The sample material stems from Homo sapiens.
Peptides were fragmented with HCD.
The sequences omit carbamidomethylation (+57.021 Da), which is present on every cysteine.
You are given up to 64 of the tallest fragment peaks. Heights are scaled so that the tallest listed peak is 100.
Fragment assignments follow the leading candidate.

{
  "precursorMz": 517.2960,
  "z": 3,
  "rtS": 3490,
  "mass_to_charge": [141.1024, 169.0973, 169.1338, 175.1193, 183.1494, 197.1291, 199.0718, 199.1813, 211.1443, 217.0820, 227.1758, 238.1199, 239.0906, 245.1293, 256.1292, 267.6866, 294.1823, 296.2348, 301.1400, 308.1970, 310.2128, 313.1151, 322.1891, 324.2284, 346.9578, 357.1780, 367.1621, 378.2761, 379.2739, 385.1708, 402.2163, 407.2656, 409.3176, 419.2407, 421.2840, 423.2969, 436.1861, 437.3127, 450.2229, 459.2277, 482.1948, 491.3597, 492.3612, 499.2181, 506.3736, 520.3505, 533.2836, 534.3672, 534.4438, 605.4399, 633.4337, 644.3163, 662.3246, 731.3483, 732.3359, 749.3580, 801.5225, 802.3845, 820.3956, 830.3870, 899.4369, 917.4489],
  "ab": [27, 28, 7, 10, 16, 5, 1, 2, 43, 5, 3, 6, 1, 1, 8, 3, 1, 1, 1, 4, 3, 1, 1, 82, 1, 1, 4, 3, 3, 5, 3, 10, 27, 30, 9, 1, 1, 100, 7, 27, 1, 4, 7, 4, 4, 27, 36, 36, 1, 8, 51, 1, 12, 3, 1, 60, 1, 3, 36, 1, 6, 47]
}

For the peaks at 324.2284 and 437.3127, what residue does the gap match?
Gap 113.0843: leucine or isoleucine (L/I), residue mass 113.0841.

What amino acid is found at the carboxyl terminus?
Arginine, written R.

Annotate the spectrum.
175.1193 y1 +R | 322.1891 y2 +F | 419.2407 y3 +P | 533.2836 y4 +N | 662.3246 y5 +E | 749.3580 y6 +S | 820.3956 y7 +A | 917.4489 y8 +P | 459.2277 y8^2 | 211.1443 b2 +PL | 324.2284 b3 +I | 437.3127 b4 +I | 534.3672 b5 +P | 633.4337 b6 +V | 801.5225 b8 +PA | 402.2163 y3-NH3 | 644.3163 y5-H2O | 731.3483 y6-H2O | 732.3359 y6-NH3 | 802.3845 y7-H2O | 899.4369 y8-H2O | 450.2229 y8-H2O^2 | 183.1494 a2 | 296.2348 a3 | 409.3176 a4 | 506.3736 a5 | 605.4399 a6 | 141.1024 internal PA-CO | 169.0973 internal PA | 169.1338 internal PV-CO | 197.1291 internal PV | 199.0718 internal SE-H2O | 199.1813 internal LI-CO | 217.0820 internal SE | 227.1758 internal LI | 238.1199 internal PAS-H2O | 245.1293 internal PF | 256.1292 internal PAS | 294.1823 internal PVP | 310.2128 internal IPV | 385.1708 internal PASE | 407.2656 internal IPVP | 423.2969 internal IIPV | 499.2181 internal PASEN

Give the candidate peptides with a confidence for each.
PLIIPVPASENPFR (confidence 99%)

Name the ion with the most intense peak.
What appears at m/z 437.3127 is b4, namely the first 4 residues (PLII), charge 1+.

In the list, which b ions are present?
b2, b3, b4, b5, b6 and b8.

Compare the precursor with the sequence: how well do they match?
The calculated value is m/z 517.2961, and the resulting error is -0.2 ppm.

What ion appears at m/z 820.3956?
m/z 820.3956: y7, the last 7 residues (ASENPFR), charge 1+.